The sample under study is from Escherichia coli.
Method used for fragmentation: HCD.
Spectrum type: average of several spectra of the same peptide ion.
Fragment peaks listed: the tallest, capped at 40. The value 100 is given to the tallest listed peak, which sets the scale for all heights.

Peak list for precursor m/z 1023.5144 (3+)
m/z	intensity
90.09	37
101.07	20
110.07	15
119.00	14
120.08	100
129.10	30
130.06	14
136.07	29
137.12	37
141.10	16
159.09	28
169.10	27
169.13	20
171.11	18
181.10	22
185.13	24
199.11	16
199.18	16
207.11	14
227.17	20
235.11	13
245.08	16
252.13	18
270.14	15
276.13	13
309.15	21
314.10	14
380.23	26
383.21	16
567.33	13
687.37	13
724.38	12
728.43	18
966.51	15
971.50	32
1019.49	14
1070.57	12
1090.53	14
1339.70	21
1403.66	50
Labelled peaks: y6 at 728.43, y9 +GCM at 1019.49, y10 +A at 1090.53, y13 +PSE at 1403.66, b2 +LA at 185.13
Peptide call: LATMSNPVLMLSPGPGVPSEAGCMPELLTR
Est. probability: 60%